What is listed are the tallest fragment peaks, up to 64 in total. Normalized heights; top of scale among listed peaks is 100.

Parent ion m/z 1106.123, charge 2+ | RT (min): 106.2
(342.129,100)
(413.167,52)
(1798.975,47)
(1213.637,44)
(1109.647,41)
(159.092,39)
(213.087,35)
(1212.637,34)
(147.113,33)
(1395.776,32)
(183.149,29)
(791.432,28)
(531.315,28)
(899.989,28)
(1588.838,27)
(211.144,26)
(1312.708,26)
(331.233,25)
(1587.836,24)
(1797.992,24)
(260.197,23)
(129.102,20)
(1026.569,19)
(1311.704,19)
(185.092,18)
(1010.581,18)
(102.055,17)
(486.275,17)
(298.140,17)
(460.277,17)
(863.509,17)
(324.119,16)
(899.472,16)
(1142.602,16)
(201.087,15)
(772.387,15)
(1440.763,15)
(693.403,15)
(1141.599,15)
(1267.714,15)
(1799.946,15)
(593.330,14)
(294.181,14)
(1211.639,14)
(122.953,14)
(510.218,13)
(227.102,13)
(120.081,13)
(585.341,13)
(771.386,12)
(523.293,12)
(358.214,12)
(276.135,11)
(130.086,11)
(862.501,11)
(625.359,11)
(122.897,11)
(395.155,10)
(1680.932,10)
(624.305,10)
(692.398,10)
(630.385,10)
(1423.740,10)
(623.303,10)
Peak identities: 102.06 is imm E | 120.08 is imm F | 129.10 is y1-H2O | 130.09 is y1-NH3 | 147.11 is y1 | 159.09 is imm W | 185.09 is b2 | 260.20 is y2 | 331.23 is y3 | 460.28 is y4 | 486.28 is int(PQLF) | 523.29 is b5 | 531.32 is y5 | 625.36 is b12-H2O^2+ | 630.39 is y6 | 791.43 is b14^2+ | 1010.58 is b9 | 1109.65 is b10 | 1267.71 is b12 | 1395.78 is b13 | 1680.93 is b15
Likeliest peptide: [+42.0106]-AAPQLFRALVSAQWVAEALK (prob. 0.99)
Formula: C103H163N27O27
Cleavages seen: 12 of 19
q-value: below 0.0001
From protein: 3-mercaptopyruvate sulfurtransferase (Mpst, Q99J99)
Measured neutral mass: 2210.231 Da
Residues the ladder does not order: A1-A2, P3-L5, F6-L9, S11-A12
Apparently also in the isolation window: DPEAPIFQVADYGIVADLFK (2+), giving 213.09 is b2 | 294.18 is y2 | 342.13 is b3 | 413.17 is b4 | 510.22 is b5 | 593.33 is y5 | 623.30 is b6 | 692.40 is y6 | 862.50 is y8 | 1211.64 is y11

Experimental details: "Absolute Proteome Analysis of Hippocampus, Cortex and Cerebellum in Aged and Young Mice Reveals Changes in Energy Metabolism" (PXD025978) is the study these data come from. Sample source (organism): Mus musculus. Conditions of this sample: strain: C57BL/10J; extract: SDS lysate, MED FASP LysC and trypsin digest. enzyme=trypsin. Measured on Q Exactive HF (HCD).